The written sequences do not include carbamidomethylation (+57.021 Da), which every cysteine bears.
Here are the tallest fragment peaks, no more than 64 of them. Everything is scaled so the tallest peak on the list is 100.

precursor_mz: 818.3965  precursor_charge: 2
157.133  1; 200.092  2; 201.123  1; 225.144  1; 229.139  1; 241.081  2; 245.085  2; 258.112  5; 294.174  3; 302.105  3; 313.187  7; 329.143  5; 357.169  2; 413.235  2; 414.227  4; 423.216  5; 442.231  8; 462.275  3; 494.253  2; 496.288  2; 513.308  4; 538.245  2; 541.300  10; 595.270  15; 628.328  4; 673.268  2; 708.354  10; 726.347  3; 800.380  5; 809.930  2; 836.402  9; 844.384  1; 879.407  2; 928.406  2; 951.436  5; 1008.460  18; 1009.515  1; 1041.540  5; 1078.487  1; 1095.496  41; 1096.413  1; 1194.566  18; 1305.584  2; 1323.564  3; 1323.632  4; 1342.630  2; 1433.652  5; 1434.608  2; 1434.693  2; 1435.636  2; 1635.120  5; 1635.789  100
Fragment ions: a_2 (157.133) | b_3 (313.187) | int AQE (329.143) | y_3 (423.216) | b_4 (442.231) | y_4 (538.245) | b_5 (541.300) | y_5 (595.270) | b_6 (628.328) | y_6 (708.354) | y_13++ (726.347) | b_8 (800.380) | y_7 (836.402) | y_8 (951.436) | y_9 (1008.460) | b_10 (1041.540) | y_10-NH3 (1078.487) | y_10 (1095.496) | y_11 (1194.566) | y_12-H2O (1305.584) | y_12 (1323.632) | b_13 (1342.630) | y_13-H2O (1433.652) | precursor (1635.789)
Peptide: LAQEVSGDQLGDEFK
Confidence: secure
PTMs: none | Precursor mass error: -0.2 ppm | Bond coverage: 12 of 14

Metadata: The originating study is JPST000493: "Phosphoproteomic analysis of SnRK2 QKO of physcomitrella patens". Conditions of this sample: organism: Physcomitrella patens. Protease for the digest: trypsin. Acquired on TripleTOF 5600.